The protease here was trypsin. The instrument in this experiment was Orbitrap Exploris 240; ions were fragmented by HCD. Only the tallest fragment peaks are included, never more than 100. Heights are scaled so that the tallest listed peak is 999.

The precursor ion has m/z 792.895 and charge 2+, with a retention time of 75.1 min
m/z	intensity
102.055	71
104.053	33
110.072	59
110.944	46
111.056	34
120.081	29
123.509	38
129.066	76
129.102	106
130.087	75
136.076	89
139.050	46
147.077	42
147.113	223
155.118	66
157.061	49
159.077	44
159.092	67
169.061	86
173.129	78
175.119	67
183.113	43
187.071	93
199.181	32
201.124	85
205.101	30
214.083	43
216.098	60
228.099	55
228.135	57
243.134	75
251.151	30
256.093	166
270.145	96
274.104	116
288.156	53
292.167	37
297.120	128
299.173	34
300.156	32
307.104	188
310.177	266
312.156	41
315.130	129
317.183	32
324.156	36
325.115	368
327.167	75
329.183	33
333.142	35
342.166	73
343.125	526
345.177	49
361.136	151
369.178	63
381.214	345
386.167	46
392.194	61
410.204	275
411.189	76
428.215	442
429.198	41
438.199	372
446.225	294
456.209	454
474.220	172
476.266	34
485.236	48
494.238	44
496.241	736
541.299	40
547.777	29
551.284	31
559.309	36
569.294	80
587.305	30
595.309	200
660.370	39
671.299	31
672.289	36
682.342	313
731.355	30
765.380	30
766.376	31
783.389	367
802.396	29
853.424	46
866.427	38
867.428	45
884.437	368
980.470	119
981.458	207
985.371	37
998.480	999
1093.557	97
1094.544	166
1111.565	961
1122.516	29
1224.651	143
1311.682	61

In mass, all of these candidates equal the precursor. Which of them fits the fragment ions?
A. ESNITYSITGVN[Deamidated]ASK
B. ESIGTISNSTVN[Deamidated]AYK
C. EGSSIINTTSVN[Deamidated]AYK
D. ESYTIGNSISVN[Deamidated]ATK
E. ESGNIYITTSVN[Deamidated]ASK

Best fit: C

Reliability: almost certain
Marked peaks:
m/z 102.055: a1
m/z 129.102: y1-H2O
m/z 130.087: y1-NH3
m/z 136.076: imm Y
m/z 147.113: y1
m/z 159.077: a2
m/z 169.061: b2-H2O
m/z 173.129: SI-CO internal
m/z 183.113: SI-H2O internal
m/z 187.071: b2
m/z 201.124: SI internal
m/z 216.098: NT internal
m/z 228.135: IN internal
m/z 256.093: b3-H2O
m/z 270.145: SSI-H2O internal
m/z 274.104: b3
m/z 288.156: SSI internal
m/z 292.167: y2-H2O
m/z 310.177: y2
m/z 329.183: INT internal
m/z 333.142: a4
m/z 343.125: b4-H2O
m/z 345.177: GSSI internal
m/z 361.136: b4
m/z 381.214: y3
m/z 392.194: y7++
m/z 446.225: a5
m/z 456.209: b5-H2O
m/z 474.220: b5
m/z 496.241: y4
m/z 547.777: y10-NH3++
m/z 559.309: a6
m/z 569.294: b6-H2O
m/z 587.305: b6
m/z 595.309: y5
m/z 682.342: y6
m/z 765.380: y7-H2O
m/z 783.389: y7
m/z 802.396: b8
m/z 866.427: y8-H2O
m/z 884.437: y8
m/z 980.470: y9-H2O
m/z 981.458: y9-NH3
m/z 998.480: y9
m/z 1093.557: y10-H2O
m/z 1094.544: y10-NH3
m/z 1111.565: y10
m/z 1224.651: y11
m/z 1311.682: y12